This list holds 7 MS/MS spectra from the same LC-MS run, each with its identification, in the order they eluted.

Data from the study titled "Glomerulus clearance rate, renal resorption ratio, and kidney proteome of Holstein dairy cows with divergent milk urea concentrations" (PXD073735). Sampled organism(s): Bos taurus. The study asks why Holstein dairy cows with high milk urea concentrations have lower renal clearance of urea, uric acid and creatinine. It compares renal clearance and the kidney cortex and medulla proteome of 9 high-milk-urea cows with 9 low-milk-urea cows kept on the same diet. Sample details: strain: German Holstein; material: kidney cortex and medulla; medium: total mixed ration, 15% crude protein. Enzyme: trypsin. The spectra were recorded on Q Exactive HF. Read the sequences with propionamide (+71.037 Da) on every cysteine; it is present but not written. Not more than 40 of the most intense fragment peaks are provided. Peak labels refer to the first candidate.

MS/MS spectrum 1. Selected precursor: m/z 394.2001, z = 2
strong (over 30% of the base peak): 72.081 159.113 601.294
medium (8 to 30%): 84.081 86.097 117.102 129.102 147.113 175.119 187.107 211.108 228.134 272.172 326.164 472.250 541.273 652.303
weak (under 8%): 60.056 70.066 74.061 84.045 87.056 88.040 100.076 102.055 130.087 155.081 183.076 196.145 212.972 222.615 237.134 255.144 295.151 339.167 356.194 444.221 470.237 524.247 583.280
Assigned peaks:
Imm-P 70.066
Imm-V 72.081
Imm-E-H2O 84.045
Imm-E 102.055
a2 159.113
y1 175.119
b2 187.107
y2-NH3 255.144
y2 272.172
y4 472.250
y5-H2O 583.280
y5 601.294
Rank 1: SVEAEPR (prob. 95%)
PTMs: none
Precursor mass error: -1.9 ppm
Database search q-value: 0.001
Protein: Oxysterol-binding protein (OSBPL2, E1BL67)
Taxon: Bos taurus

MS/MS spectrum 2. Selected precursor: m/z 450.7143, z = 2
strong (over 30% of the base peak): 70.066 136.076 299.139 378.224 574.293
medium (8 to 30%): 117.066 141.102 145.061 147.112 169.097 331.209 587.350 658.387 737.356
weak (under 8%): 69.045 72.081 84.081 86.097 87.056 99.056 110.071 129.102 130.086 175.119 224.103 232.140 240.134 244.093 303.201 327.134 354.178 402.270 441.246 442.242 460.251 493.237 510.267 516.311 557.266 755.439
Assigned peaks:
Imm-V 72.081
Imm-N 87.056
Imm-Y 136.076
y1 175.119
y2 232.140
int(NE) 244.093
a2 299.139
b2 327.134
y3 331.209
y4-H2O 442.242
y4 460.251
y5-NH3 557.266
y5 574.293
y6 737.356
Rank 1: YYNEVGR (prob. 99%)
PTMs: none
Precursor mass error: +0.4 ppm
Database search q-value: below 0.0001
Protein: Ferrochelatase, mitochondrial (FECH, P22600)
Taxon: Bos taurus
Likely interfering peptide: GSPAANVGVK/2 at m/z 450.25, with b2 145.061, y1 147.112, y3 303.201, y4 402.270, y5 516.311, y6 587.350, y7 658.387, y8 755.439

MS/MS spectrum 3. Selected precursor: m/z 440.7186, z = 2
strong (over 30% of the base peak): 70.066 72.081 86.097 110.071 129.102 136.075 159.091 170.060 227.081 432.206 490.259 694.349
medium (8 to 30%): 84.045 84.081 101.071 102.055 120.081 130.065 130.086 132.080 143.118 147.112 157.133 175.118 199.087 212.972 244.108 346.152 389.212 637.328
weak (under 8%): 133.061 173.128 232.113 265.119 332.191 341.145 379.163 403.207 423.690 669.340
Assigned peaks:
Imm-Q-NH3 84.045
Imm-K-NH3 84.081
Imm-Q 101.071
Imm-F 120.081
y1-H2O 129.102
y1-NH3 130.086
y1 147.112
Imm-W 159.091
b2 244.108
y3 332.191
y4 389.212
prec-NH3++ 432.206
y5 490.259
y6 637.328
y7 694.349
Rank 1: WGFTGGQK (prob. 99%)
PTMs: none
Precursor mass error: -1.4 ppm
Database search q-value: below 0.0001
Protein: UDP-glucose ceramide glucosyltransferase-like 1 (UGGT1, A0AAA9TE87)
Taxon: Bos taurus

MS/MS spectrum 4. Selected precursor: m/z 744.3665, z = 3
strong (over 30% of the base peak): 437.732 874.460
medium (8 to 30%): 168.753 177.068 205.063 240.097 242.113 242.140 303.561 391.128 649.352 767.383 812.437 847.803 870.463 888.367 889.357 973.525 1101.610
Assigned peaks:
a2 177.068
b2 205.063
b4 391.128
y8++ 437.732
y6 649.352
y16++ 870.463
y8 874.460
b9 888.367
y9 973.525
y10 1101.610
Rank 1: M(ox)GGETPELGLEQVPQDASTKK (prob. 90%)
PTMs: oxidation on M1
Precursor mass error: -0.5 ppm
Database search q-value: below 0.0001
Protein: Apoptosis regulator BAX (BAX, O02703)
Taxon: Bos taurus

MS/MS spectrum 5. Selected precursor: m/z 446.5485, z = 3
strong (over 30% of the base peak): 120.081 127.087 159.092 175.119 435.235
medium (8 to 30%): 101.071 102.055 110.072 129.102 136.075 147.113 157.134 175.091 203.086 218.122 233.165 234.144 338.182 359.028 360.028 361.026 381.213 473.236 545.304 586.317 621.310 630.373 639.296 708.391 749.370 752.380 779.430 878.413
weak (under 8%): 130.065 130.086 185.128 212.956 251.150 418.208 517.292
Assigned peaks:
Imm-Q 101.071
Imm-E 102.055
Imm-Y 136.075
Imm-W 159.092
a2 175.091
y1 175.119
b2 203.086
y3++ 218.122
y2 338.182
y3-NH3 418.208
y3 435.235
y4 621.310
y5 749.370
y6 878.413
Rank 1: AMTGVEQWPYR (prob. 99%)
PTMs: none
Precursor mass error: +0.2 ppm
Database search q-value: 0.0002
Protein: T-complex protein 1 subunit gamma (CCT3, Q3T0K2)
Taxon: Bos taurus

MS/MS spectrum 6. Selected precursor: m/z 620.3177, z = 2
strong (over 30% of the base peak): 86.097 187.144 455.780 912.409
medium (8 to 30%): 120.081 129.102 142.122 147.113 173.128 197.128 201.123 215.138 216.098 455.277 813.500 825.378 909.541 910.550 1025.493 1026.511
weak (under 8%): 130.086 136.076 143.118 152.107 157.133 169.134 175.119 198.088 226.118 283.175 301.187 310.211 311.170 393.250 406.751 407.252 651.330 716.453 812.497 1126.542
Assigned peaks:
Imm-L/I 86.097
Imm-F 120.081
y1-H2O 129.102
y1-NH3 130.086
y1 147.113
int(LS-CO) 173.128
a2 187.144
b2-H2O 197.128
int(LS) 201.123
b2 215.138
b3-H2O 310.211
y3 393.250
y5 651.330
y6 825.378
y7 912.409
y8 1025.493
y9 1126.542
Rank 1: LTLSCEEFVK (prob. 99%)
PTMs: only the fixed ones
Precursor mass error: -0.7 ppm
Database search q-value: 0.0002
Protein: Persulfide dioxygenase ETHE1, mitochondrial (ETHE1, Q3T094)
Taxon: Bos taurus

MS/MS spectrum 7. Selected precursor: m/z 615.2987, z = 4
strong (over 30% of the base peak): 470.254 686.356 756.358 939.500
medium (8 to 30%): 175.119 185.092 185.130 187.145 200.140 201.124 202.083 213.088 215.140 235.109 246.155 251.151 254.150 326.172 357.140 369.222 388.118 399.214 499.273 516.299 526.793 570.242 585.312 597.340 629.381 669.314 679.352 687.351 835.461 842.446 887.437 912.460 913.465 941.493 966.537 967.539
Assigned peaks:
y1 175.119
int(TI-CO) 187.145
int(LS) 201.124
int(SN) 202.083
b2-H2O 213.088
int(TI) 215.140
int(PGV) 254.150
b3-H2O 326.172
y3 399.214
y9++ 470.254
y10++ 526.793
b5-H2O 570.242
y5 585.312
b6-H2O 669.314
y6 686.356
y8 842.446
y9 939.500
Rank 1: ETIEDVEEM(ox)LSNLPGVTSVHSR (prob. 90%)
PTMs: oxidation on M9
Precursor mass error: -1.5 ppm
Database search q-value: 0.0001
Protein: 26S proteasome non-ATPase regulatory subunit 13 (PSMD13, Q5E964)
Taxon: Bos taurus